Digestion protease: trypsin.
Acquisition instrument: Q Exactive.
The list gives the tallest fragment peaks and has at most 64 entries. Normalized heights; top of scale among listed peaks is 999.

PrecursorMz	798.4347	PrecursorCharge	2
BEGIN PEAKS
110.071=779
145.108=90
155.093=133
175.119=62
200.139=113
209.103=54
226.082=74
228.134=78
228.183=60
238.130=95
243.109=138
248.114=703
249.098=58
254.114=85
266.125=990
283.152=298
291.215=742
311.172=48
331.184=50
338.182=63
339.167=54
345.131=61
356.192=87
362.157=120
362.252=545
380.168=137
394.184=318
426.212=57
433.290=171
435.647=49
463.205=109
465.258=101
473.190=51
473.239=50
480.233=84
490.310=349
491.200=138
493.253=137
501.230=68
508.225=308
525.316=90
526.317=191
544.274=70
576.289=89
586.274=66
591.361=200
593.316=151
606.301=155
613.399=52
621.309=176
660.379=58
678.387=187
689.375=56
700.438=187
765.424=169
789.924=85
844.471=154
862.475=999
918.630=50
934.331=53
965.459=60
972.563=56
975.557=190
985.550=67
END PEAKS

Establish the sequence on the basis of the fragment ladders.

The precursor appears at m/z 798.4347 with charge 2+; its neutral mass is 1594.855 Da.

Starting from water plus a proton (19.018), the y series reads from the C-terminus:
y1 291.215: +272.197 = K(+144.10)
y2 362.252: +71.037 = A
y3 433.290: +71.038 = A
y4 490.310: +57.020 = G
y5 591.361: +101.051 = T
y6 678.387: +87.026 = S
y7 765.424: +87.037 = S
y8 862.475: +97.051 = P
y9 975.557: +113.082 = L/I
End of the y ladder to MH+: 620.31 = a gap, left open

b series, N-terminal residue first, counted from a proton (1.007):
b? 266.125: +265.118 = a gap consistent with H + Q
b? 394.184: +128.059 = Q
b? 508.225: +114.041 = N
b? 621.309: +113.084 = L/I

Together the steps give [265.118 Da]QNLLPSSTGAAK[iTRAQ4plex], with each open stretch written as its mass. L stands for leucine or isoleucine, which have the same mass.

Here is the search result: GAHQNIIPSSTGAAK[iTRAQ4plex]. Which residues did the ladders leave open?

Gap 265.118 -> GAH (265.117)
Peptide mass: 1594.855 Da (calculated).

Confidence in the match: secure, 99%
Fragment annotation: y8+ = 862.475, b3+ = 266.125, imm H = 110.071, y1+ = 291.215, b3-H2O+ = 248.114, y2+ = 362.252, y4+ = 490.310, b4+ = 394.184, b5+ = 508.225, y5+ = 591.361, y9+ = 975.557, y6+ = 678.387, b6+ = 621.309, y3+ = 433.290, y7+ = 765.424, y8-H2O+ = 844.471, a6+ = 593.316, int. QN = 243.109, b5-NH3+ = 491.200, int. HQN = 380.168, int. HQNI = 493.253, int. NI-CO = 200.139, a3+ = 238.130, tag ion = 145.108, int. QNI = 356.192, precursor-NH3++ = 789.924, a5+ = 480.233, int. NI = 228.134, int. PSSTGA = 501.230, y6-H2O+ = 660.379, int. AH = 209.103